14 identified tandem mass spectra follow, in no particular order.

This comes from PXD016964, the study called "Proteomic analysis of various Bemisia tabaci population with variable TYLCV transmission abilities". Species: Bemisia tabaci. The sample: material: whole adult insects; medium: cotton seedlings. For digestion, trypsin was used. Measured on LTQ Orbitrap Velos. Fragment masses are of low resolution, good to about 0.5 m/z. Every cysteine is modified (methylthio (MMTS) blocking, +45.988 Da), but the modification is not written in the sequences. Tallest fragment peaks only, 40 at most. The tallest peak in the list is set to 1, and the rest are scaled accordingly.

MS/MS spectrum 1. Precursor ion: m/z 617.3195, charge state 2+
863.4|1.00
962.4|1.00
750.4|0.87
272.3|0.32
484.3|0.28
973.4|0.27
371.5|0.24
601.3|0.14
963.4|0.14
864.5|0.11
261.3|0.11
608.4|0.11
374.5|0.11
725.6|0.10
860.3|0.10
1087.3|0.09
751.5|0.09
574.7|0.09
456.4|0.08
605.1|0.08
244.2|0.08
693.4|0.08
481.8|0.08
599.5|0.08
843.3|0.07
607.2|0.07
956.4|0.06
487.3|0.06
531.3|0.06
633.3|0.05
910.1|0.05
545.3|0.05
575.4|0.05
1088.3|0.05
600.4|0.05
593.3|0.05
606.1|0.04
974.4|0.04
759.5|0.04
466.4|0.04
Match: DGVVLCNLINK (confidence 0.99)
Chemical formula: C52H92N14O16S2 | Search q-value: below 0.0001 | Stretches of unproven order: D1-G2
Fragment assignments:
863.4|1.00 (y7)
962.4|1.00 (y8)
750.4|0.87 (y6)
272.3|0.32 (b3)
484.3|0.28 (b5)
973.4|0.27 (b9)
371.5|0.24 (b4)
601.3|0.14 (y5)
963.4|0.14 (y8 13C)
864.5|0.11 (y7 13C)
261.3|0.11 (y2)
608.4|0.11 (precursor-18^2)
374.5|0.11 (?)
725.6|0.10 (?)
860.3|0.10 (b8)
1087.3|0.09 (b10)
751.5|0.09 (y6 13C)
574.7|0.09 (?)
456.4|0.08 (?)
605.1|0.08 (?)
244.2|0.08 (a3 or y2-17)
693.4|0.08 (?)
481.8|0.08 (y8^2)
599.5|0.08 (?)
843.3|0.07 (b8-17)
607.2|0.07 (?)
956.4|0.06 (b9-17)
487.3|0.06 (y4)
531.3|0.06 (y9^2)
633.3|0.05 (b6)
910.1|0.05 (?)
545.3|0.05 (?)
575.4|0.05 (?)
1088.3|0.05 (b10 13C)
600.4|0.05 (?)
593.3|0.05 (?)
606.1|0.04 (?)
974.4|0.04 (b9 13C)
759.5|0.04 (?)
466.4|0.04 (b5-18)

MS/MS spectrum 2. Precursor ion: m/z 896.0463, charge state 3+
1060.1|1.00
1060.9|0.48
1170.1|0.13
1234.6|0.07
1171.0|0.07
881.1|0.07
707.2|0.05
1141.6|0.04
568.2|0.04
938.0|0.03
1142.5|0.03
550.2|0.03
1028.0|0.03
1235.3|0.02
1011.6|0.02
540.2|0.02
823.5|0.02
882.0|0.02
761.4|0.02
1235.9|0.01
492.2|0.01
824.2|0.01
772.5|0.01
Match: SMEGYPFNPCLTEAQYKEM[Oxidation]EEK (confidence 0.90)
Chemical formula: C115H172N26O40S4 | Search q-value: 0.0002 | Stretches of unproven order: S1-M2, G4-Y5, P9-K22
Fragment assignments:
1060.1|1.00 (y17^2)
1060.9|0.48 (?)
1170.1|0.13 (y19^2)
1234.6|0.07 (y20^2)
1171.0|0.07 (?)
881.1|0.07 (y14^2)
707.2|0.05 (y17^3)
1141.6|0.04 (?)
568.2|0.04 (b5)
938.0|0.03 (y15^2)
1142.5|0.03 (?)
550.2|0.03 (b5-18)
1028.0|0.03 (?)
1235.3|0.02 (?)
1011.6|0.02 (y16^2)
540.2|0.02 (a5)
823.5|0.02 (?)
882.0|0.02 (?)
761.4|0.02 (?)
1235.9|0.01 (?)
492.2|0.01 (?)
824.2|0.01 (?)
772.5|0.01 (?)

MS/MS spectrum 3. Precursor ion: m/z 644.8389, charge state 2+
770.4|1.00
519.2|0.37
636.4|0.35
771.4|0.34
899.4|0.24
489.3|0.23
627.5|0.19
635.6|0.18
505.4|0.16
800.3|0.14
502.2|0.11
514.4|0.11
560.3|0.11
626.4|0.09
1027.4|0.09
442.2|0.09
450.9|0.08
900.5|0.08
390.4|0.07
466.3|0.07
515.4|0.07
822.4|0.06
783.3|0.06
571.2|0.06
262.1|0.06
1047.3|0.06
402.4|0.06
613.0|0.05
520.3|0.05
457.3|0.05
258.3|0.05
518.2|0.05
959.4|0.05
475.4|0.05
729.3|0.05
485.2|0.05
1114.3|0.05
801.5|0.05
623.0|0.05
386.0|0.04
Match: FNQEPLASVQR (confidence 0.99)
Chemical formula: C56H89N17O18 | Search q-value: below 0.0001 | Stretches of unproven order: P5-L6, S8-R11
Fragment assignments:
770.4|1.00 (y7)
519.2|0.37 (b4)
636.4|0.35 (?)
771.4|0.34 (y7 13C)
899.4|0.24 (y8)
489.3|0.23 (y4)
627.5|0.19 (?)
635.6|0.18 (precursor-18^2)
505.4|0.16 (y9-18^2)
800.3|0.14 (b7)
502.2|0.11 (b4-17)
514.4|0.11 (y9^2)
560.3|0.11 (y5)
626.4|0.09 (?)
1027.4|0.09 (y9)
442.2|0.09 (?)
450.9|0.08 (?)
900.5|0.08 (y8 13C)
390.4|0.07 (?)
466.3|0.07 (?)
515.4|0.07 (?)
822.4|0.06 (?)
783.3|0.06 (b7-17)
571.2|0.06 (y10^2)
262.1|0.06 (b2)
1047.3|0.06 (?)
402.4|0.06 (?)
613.0|0.05 (?)
520.3|0.05 (b4 13C)
457.3|0.05 (?)
258.3|0.05 (?)
518.2|0.05 (?)
959.4|0.05 (?)
475.4|0.05 (?)
729.3|0.05 (b6)
485.2|0.05 (?)
1114.3|0.05 (?)
801.5|0.05 (b7 13C)
623.0|0.05 (?)
386.0|0.04 (?)

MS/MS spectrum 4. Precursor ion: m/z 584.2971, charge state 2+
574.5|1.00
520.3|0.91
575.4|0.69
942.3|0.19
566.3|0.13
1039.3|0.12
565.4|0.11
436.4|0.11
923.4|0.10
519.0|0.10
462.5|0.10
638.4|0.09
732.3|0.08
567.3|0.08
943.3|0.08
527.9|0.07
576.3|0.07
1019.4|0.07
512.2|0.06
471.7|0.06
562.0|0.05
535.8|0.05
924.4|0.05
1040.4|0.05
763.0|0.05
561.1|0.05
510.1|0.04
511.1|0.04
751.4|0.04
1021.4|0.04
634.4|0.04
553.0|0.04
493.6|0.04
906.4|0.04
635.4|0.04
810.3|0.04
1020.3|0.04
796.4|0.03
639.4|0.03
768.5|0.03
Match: KPPFFDGMTK (confidence 0.90)
Chemical formula: C55H82N12O14S | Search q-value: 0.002 | Stretches of unproven order: P3-D6, G7-K10
Fragment assignments:
574.5|1.00 (?)
520.3|0.91 (y9^2)
575.4|0.69 (?)
942.3|0.19 (y8)
566.3|0.13 (?)
1039.3|0.12 (y9)
565.4|0.11 (?)
436.4|0.11 (y4)
923.4|0.10 (?)
519.0|0.10 (?)
462.5|0.10 (?)
638.4|0.09 (?)
732.3|0.08 (b6)
567.3|0.08 (?)
943.3|0.08 (y8 13C)
527.9|0.07 (?)
576.3|0.07 (?)
1019.4|0.07 (?)
512.2|0.06 (?)
471.7|0.06 (y8^2)
562.0|0.05 (?)
535.8|0.05 (?)
924.4|0.05 (?)
1040.4|0.05 (y9 13C)
763.0|0.05 (?)
561.1|0.05 (?)
510.1|0.04 (?)
511.1|0.04 (?)
751.4|0.04 (?)
1021.4|0.04 (?)
634.4|0.04 (?)
553.0|0.04 (?)
493.6|0.04 (?)
906.4|0.04 (?)
635.4|0.04 (?)
810.3|0.04 (?)
1020.3|0.04 (?)
796.4|0.03 (?)
639.4|0.03 (?)
768.5|0.03 (?)

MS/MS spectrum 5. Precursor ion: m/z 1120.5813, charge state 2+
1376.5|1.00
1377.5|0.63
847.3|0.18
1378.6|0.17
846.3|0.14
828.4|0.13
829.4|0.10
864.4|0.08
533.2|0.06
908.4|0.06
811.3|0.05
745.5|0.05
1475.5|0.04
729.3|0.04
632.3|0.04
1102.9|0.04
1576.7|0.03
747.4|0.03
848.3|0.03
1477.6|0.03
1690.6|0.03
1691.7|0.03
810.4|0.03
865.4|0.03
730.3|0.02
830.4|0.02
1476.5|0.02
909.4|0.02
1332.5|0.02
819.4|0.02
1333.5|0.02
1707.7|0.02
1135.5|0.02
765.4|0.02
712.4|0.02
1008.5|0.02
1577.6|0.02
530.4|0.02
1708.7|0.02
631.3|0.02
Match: TFVTTNTVPGSQVYLVQETR (confidence 0.90)
Chemical formula: C99H158N26O33 | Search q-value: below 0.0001 | Stretches of unproven order: T1-N6, P9-S11, Q12-V13, Q17-R20
Fragment assignments:
1376.5|1.00 (y12)
1377.5|0.63 (y12 13C)
847.3|0.18 (b8-17)
1378.6|0.17 (?)
846.3|0.14 (b8-18)
828.4|0.13 (?)
829.4|0.10 (?)
864.4|0.08 (b8)
533.2|0.06 (y4)
908.4|0.06 (y7)
811.3|0.05 (?)
745.5|0.05 (y6)
1475.5|0.04 (y13)
729.3|0.04 (y13-18^2)
632.3|0.04 (y5)
1102.9|0.04 (?)
1576.7|0.03 (y14)
747.4|0.03 (b7-18)
848.3|0.03 (b8-17 13C)
1477.6|0.03 (b14-18)
1690.6|0.03 (?)
1691.7|0.03 (?)
810.4|0.03 (?)
865.4|0.03 (b8 13C)
730.3|0.02 (?)
830.4|0.02 (?)
1476.5|0.02 (y13 13C)
909.4|0.02 (y7 13C)
1332.5|0.02 (b13)
819.4|0.02 (?)
1333.5|0.02 (b13 13C)
1707.7|0.02 (?)
1135.5|0.02 (y9)
765.4|0.02 (b7)
712.4|0.02 (?)
1008.5|0.02 (?)
1577.6|0.02 (y14 13C)
530.4|0.02 (?)
1708.7|0.02 (?)
631.3|0.02 (?)

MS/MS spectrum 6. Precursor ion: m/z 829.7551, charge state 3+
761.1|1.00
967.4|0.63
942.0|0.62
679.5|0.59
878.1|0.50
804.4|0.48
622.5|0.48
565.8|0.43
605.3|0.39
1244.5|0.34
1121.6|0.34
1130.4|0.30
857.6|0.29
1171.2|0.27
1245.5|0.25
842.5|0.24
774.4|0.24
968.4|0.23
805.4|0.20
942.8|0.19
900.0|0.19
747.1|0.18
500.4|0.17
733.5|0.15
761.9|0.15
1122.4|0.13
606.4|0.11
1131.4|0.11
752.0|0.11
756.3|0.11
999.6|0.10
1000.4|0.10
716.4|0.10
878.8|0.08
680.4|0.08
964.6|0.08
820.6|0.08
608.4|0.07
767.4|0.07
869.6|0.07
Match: VLEHHSAPQMINYYAQPYVVK (confidence 0.99)
Chemical formula: C115H171N29O31S | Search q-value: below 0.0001 | Stretches of unproven order: V1-A7, P8-Q9, N12-Y13, P17-V19
Fragment assignments:
761.1|1.00 (b13^2)
967.4|0.63 (y8)
942.0|0.62 (b16^2)
679.5|0.59 (y11^2 or b12^2)
878.1|0.50 (b15^2)
804.4|0.48 (y7)
622.5|0.48 (b11^2)
565.8|0.43 (b10^2)
605.3|0.39 (y5)
1244.5|0.34 (y10)
1121.6|0.34 (b19^2)
1130.4|0.30 (y9 or b10)
857.6|0.29 (y14^2)
1171.2|0.27 (b20^2)
1245.5|0.25 (y10 13C)
842.5|0.24 (b14^2)
774.4|0.24 (b7)
968.4|0.23 (y8 13C)
805.4|0.20 (y7 13C)
942.8|0.19 (?)
900.0|0.19 (?)
747.1|0.18 (?)
500.4|0.17 (b9^2)
733.5|0.15 (y6)
761.9|0.15 (?)
1122.4|0.13 (?)
606.4|0.11 (y5 13C)
1131.4|0.11 (?)
752.0|0.11 (b13-18^2)
756.3|0.11 (b7-18)
999.6|0.10 (b9)
1000.4|0.10 (?)
716.4|0.10 (y6-17 or y18^3)
878.8|0.08 (?)
680.4|0.08 (?)
964.6|0.08 (?)
820.6|0.08 (?)
608.4|0.07 (?)
767.4|0.07 (?)
869.6|0.07 (?)

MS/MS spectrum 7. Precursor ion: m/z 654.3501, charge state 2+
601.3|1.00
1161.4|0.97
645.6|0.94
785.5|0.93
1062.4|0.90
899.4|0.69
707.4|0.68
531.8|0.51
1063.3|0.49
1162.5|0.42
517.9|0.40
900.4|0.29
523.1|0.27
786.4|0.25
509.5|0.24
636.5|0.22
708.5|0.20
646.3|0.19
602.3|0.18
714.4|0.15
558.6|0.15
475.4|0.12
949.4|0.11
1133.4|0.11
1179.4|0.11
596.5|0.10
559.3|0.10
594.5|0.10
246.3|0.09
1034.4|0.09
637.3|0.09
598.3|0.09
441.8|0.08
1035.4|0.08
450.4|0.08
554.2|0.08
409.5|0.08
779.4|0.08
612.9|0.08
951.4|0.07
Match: ISREDLANYVK (confidence 0.99)
Chemical formula: C57H94N16O19 | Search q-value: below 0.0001 | Stretches of unproven order: I1-S2, E4-D5
Fragment assignments:
601.3|1.00 (b5)
1161.4|0.97 (b10)
645.6|0.94 (precursor-18^2)
785.5|0.93 (b7)
1062.4|0.90 (b9)
899.4|0.69 (b8)
707.4|0.68 (y6)
531.8|0.51 (b9^2)
1063.3|0.49 (b9 13C)
1162.5|0.42 (b10 13C)
517.9|0.40 (?)
900.4|0.29 (b8 13C)
523.1|0.27 (y4)
786.4|0.25 (b7 13C)
509.5|0.24 (?)
636.5|0.22 (?)
708.5|0.20 (y6 13C)
646.3|0.19 (?)
602.3|0.18 (b5 13C)
714.4|0.15 (b6)
558.6|0.15 (?)
475.4|0.12 (?)
949.4|0.11 (?)
1133.4|0.11 (?)
1179.4|0.11 (?)
596.5|0.10 (?)
559.3|0.10 (?)
594.5|0.10 (y5)
246.3|0.09 (y2)
1034.4|0.09 (?)
637.3|0.09 (?)
598.3|0.09 (?)
441.8|0.08 (?)
1035.4|0.08 (?)
450.4|0.08 (b8^2)
554.2|0.08 (y9^2)
409.5|0.08 (y3)
779.4|0.08 (?)
612.9|0.08 (?)
951.4|0.07 (y8)

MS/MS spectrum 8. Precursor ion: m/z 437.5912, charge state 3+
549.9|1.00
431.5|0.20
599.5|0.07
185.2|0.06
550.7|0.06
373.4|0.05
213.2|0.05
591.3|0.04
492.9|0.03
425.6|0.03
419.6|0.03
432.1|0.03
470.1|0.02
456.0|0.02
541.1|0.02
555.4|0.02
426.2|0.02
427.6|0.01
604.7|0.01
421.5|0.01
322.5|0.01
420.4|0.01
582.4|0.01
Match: LVNFTHLLPTR (confidence 0.99)
Chemical formula: C61H99N17O15 | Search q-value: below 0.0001 | Stretches of unproven order: L1-V2, T5-L8, P9-R11
Fragment assignments:
549.9|1.00 (y9^2)
431.5|0.20 (precursor-18^3)
599.5|0.07 (?)
185.2|0.06 (a2)
550.7|0.06 (?)
373.4|0.05 (y3)
213.2|0.05 (b2)
591.3|0.04 (?)
492.9|0.03 (y8^2)
425.6|0.03 (?)
419.6|0.03 (y7^2)
432.1|0.03 (?)
470.1|0.02 (b8^2)
456.0|0.02 (?)
541.1|0.02 (?)
555.4|0.02 (?)
426.2|0.02 (?)
427.6|0.01 (?)
604.7|0.01 (?)
421.5|0.01 (?)
322.5|0.01 (?)
420.4|0.01 (?)
582.4|0.01 (?)

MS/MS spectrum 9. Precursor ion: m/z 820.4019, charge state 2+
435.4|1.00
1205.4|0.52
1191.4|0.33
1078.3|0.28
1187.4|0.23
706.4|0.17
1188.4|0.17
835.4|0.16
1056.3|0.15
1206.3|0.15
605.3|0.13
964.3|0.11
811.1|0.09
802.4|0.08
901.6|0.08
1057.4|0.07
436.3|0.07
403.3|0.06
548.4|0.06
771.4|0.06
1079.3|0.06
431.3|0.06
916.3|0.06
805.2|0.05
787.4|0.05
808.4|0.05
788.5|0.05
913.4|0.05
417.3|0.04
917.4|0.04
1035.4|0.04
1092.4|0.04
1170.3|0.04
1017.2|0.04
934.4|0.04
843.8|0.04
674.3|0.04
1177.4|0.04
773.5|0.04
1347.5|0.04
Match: EYGVLNEETGIPYR (confidence 0.99)
Chemical formula: C73H110N18O25 | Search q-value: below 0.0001 | Stretches of unproven order: E1-Y2, G3-V4, P12-R14
Fragment assignments:
435.4|1.00 (y3)
1205.4|0.52 (b11)
1191.4|0.33 (y10)
1078.3|0.28 (y9)
1187.4|0.23 (b11-18)
706.4|0.17 (y6)
1188.4|0.17 (?)
835.4|0.16 (y7)
1056.3|0.15 (?)
1206.3|0.15 (b11 13C)
605.3|0.13 (y5)
964.3|0.11 (y8)
811.1|0.09 (precursor-18^2)
802.4|0.08 (?)
901.6|0.08 (?)
1057.4|0.07 (?)
436.3|0.07 (y3 13C)
403.3|0.06 (?)
548.4|0.06 (y4)
771.4|0.06 (?)
1079.3|0.06 (y9 13C)
431.3|0.06 (?)
916.3|0.06 (b8-18)
805.2|0.05 (b7)
787.4|0.05 (b7-18)
808.4|0.05 (?)
788.5|0.05 (?)
913.4|0.05 (?)
417.3|0.04 (?)
917.4|0.04 (?)
1035.4|0.04 (b9)
1092.4|0.04 (b10)
1170.3|0.04 (?)
1017.2|0.04 (b9-18)
934.4|0.04 (b8)
843.8|0.04 (?)
674.3|0.04 (y12^2)
1177.4|0.04 (a11)
773.5|0.04 (?)
1347.5|0.04 (y12)

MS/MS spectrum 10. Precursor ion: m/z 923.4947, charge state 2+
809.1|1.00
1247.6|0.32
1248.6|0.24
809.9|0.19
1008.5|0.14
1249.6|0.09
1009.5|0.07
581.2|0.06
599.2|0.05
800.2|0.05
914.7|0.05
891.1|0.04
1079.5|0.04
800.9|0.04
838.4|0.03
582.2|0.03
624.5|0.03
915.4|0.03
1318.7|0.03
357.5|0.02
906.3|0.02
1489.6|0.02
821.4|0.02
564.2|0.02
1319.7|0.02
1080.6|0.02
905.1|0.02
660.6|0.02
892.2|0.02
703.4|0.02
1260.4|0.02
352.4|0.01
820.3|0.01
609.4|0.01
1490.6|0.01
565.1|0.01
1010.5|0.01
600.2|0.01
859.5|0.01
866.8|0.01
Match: NDPNSAPAAPVQQAKPLK (confidence 0.90)
Chemical formula: C80H132N24O26 | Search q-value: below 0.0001 | Stretches of unproven order: N1-D2, P3-S5, P7-A8, P10-K15, P16-K18
Fragment assignments:
809.1|1.00 (y16^2)
1247.6|0.32 (y12)
1248.6|0.24 (y12 13C)
809.9|0.19 (?)
1008.5|0.14 (y9)
1249.6|0.09 (?)
1009.5|0.07 (y9 13C)
581.2|0.06 (b6-18)
599.2|0.05 (b6)
800.2|0.05 (?)
914.7|0.05 (?)
891.1|0.04 (?)
1079.5|0.04 (y10)
800.9|0.04 (?)
838.4|0.03 (b9)
582.2|0.03 (?)
624.5|0.03 (y12^2)
915.4|0.03 (?)
1318.7|0.03 (y13)
357.5|0.02 (?)
906.3|0.02 (?)
1489.6|0.02 (b15)
821.4|0.02 (b9-17)
564.2|0.02 (?)
1319.7|0.02 (y13 13C)
1080.6|0.02 (y10 13C)
905.1|0.02 (?)
660.6|0.02 (?)
892.2|0.02 (?)
703.4|0.02 (?)
1260.4|0.02 (?)
352.4|0.01 (?)
820.3|0.01 (?)
609.4|0.01 (?)
1490.6|0.01 (b15 13C)
565.1|0.01 (?)
1010.5|0.01 (?)
600.2|0.01 (b6 13C)
859.5|0.01 (?)
866.8|0.01 (?)

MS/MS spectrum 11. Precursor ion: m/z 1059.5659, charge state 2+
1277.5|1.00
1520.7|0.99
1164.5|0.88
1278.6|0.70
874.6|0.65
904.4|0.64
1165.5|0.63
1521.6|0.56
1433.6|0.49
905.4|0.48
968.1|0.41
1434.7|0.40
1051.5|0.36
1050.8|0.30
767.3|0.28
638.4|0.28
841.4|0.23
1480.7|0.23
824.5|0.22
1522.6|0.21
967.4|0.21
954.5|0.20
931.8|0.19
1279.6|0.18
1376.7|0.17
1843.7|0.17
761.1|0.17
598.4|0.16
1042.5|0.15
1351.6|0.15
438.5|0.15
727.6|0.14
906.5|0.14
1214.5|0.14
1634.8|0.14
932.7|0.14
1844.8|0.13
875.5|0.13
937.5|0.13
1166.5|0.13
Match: ALADNISGVILFHESLYQK (confidence 0.99)
Chemical formula: C97H152N24O29 | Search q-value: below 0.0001 | Stretches of unproven order: A1-L2, N5-I6, S15-Y17, Q18-K19
Fragment assignments:
1277.5|1.00 (y10)
1520.7|0.99 (y13)
1164.5|0.88 (y9)
1278.6|0.70 (y10 13C)
874.6|0.65 (y15^2)
904.4|0.64 (y7)
1165.5|0.63 (y9 13C)
1521.6|0.56 (y13 13C)
1433.6|0.49 (y12)
905.4|0.48 (?)
968.1|0.41 (?)
1434.7|0.40 (y12 13C)
1051.5|0.36 (y8)
1050.8|0.30 (precursor-18^2)
767.3|0.28 (y6)
638.4|0.28 (y5)
841.4|0.23 (b9)
1480.7|0.23 (b14)
824.5|0.22 (?)
1522.6|0.21 (?)
967.4|0.21 (y17^2)
954.5|0.20 (b10)
931.8|0.19 (y16^2)
1279.6|0.18 (?)
1376.7|0.17 (y11)
1843.7|0.17 (b17)
761.1|0.17 (y13^2)
598.4|0.16 (b6)
1042.5|0.15 (?)
1351.6|0.15 (b13)
438.5|0.15 (?)
727.6|0.14 (?)
906.5|0.14 (?)
1214.5|0.14 (b12)
1634.8|0.14 (?)
932.7|0.14 (?)
1844.8|0.13 (b17 13C)
875.5|0.13 (?)
937.5|0.13 (b10-17)
1166.5|0.13 (?)

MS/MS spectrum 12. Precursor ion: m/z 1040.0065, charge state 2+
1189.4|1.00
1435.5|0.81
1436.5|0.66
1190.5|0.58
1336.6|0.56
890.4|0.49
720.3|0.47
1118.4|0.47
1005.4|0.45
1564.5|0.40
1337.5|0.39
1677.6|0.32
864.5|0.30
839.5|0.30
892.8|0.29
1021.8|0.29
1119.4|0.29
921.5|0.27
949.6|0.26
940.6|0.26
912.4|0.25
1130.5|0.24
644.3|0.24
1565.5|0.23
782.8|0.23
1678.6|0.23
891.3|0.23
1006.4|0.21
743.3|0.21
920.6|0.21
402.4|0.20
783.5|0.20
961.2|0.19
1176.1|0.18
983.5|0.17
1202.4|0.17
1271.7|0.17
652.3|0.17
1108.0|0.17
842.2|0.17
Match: YRDIGDGLDLAFVELYGY (confidence 0.99)
Chemical formula: C97H139N21O30 | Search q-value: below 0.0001 | Stretches of unproven order: Y1-D6, G7-L8, A11-F12, Y16-Y18
Fragment assignments:
1189.4|1.00 (y10)
1435.5|0.81 (b13)
1436.5|0.66 (b13 13C)
1190.5|0.58 (y10 13C)
1336.6|0.56 (b12)
890.4|0.49 (b8 or y7)
720.3|0.47 (b6)
1118.4|0.47 (b10)
1005.4|0.45 (b9)
1564.5|0.40 (b14)
1337.5|0.39 (b12 13C)
1677.6|0.32 (b15)
864.5|0.30 (?)
839.5|0.30 (b15^2)
892.8|0.29 (?)
1021.8|0.29 (?)
1119.4|0.29 (b10 13C)
921.5|0.27 (?)
949.6|0.26 (b17^2 or y17-18^2)
940.6|0.26 (?)
912.4|0.25 (?)
1130.5|0.24 (?)
644.3|0.24 (y5)
1565.5|0.23 (b14 13C)
782.8|0.23 (b14^2)
1678.6|0.23 (b15 13C)
891.3|0.23 (?)
1006.4|0.21 (b9 13C)
743.3|0.21 (y6)
920.6|0.21 (?)
402.4|0.20 (?)
783.5|0.20 (?)
961.2|0.19 (y8)
1176.1|0.18 (?)
983.5|0.17 (?)
1202.4|0.17 (?)
1271.7|0.17 (?)
652.3|0.17 (?)
1108.0|0.17 (?)
842.2|0.17 (?)

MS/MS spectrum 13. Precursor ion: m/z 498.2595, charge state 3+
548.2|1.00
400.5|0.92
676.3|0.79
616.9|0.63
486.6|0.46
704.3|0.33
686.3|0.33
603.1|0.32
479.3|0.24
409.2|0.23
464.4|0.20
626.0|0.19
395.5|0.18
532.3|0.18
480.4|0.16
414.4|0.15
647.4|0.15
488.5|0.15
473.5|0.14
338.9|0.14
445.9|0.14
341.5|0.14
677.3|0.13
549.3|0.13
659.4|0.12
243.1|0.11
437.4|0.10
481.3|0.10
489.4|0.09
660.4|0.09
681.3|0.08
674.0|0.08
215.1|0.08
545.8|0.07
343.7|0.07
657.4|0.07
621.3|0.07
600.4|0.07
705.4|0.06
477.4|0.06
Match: LEAAFATLQGQESK (confidence 0.90)
Chemical formula: C65H105N17O23 | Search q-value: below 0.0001 | Stretches of unproven order: L1-E2, A3-F5, G10-S13
Fragment assignments:
548.2|1.00 (y5)
400.5|0.92 (?)
676.3|0.79 (y6)
616.9|0.63 (?)
486.6|0.46 (?)
704.3|0.33 (b7)
686.3|0.33 (b7-18)
603.1|0.32 (?)
479.3|0.24 (?)
409.2|0.23 (b8^2)
464.4|0.20 (b9-18^2)
626.0|0.19 (y12^2)
395.5|0.18 (y7^2)
532.3|0.18 (b5)
480.4|0.16 (?)
414.4|0.15 (?)
647.4|0.15 (?)
488.5|0.15 (?)
473.5|0.14 (b9^2)
338.9|0.14 (?)
445.9|0.14 (y8^2)
341.5|0.14 (?)
677.3|0.13 (y6 13C)
549.3|0.13 (y5 13C)
659.4|0.12 (?)
243.1|0.11 (b2)
437.4|0.10 (?)
481.3|0.10 (?)
489.4|0.09 (?)
660.4|0.09 (?)
681.3|0.08 (y13-18^2)
674.0|0.08 (b13^2)
215.1|0.08 (a2)
545.8|0.07 (y10-18^2)
343.7|0.07 (b7-18^2)
657.4|0.07 (?)
621.3|0.07 (b12-18^2)
600.4|0.07 (?)
705.4|0.06 (b7 13C)
477.4|0.06 (?)

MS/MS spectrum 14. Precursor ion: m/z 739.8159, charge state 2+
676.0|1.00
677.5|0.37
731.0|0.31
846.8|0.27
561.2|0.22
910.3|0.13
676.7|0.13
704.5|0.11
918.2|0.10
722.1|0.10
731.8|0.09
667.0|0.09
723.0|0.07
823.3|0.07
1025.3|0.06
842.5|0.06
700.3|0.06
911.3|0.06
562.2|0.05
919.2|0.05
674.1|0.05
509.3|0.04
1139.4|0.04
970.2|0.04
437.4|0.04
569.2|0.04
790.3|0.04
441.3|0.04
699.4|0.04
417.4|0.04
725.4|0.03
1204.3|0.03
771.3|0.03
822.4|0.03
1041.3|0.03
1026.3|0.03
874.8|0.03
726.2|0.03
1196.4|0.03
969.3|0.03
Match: [Gln->pyro-Glu]-QLQEEDEDAYQK (confidence 0.90)
Chemical formula: C62H91N15O27 | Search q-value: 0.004 | Stretches of unproven order: Q1-D8, Q11-K12
Fragment assignments:
676.0|1.00 (?)
677.5|0.37 (?)
731.0|0.31 (precursor-18^2)
846.8|0.27 (?)
561.2|0.22 (?)
910.3|0.13 (?)
676.7|0.13 (?)
704.5|0.11 (?)
918.2|0.10 (?)
722.1|0.10 (?)
731.8|0.09 (?)
667.0|0.09 (?)
723.0|0.07 (?)
823.3|0.07 (?)
1025.3|0.06 (?)
842.5|0.06 (?)
700.3|0.06 (?)
911.3|0.06 (?)
562.2|0.05 (?)
919.2|0.05 (?)
674.1|0.05 (?)
509.3|0.04 (y4)
1139.4|0.04 (?)
970.2|0.04 (b8)
437.4|0.04 (?)
569.2|0.04 (?)
790.3|0.04 (?)
441.3|0.04 (?)
699.4|0.04 (?)
417.4|0.04 (?)
725.4|0.03 (?)
1204.3|0.03 (b10)
771.3|0.03 (?)
822.4|0.03 (?)
1041.3|0.03 (b9)
1026.3|0.03 (?)
874.8|0.03 (?)
726.2|0.03 (?)
1196.4|0.03 (?)
969.3|0.03 (?)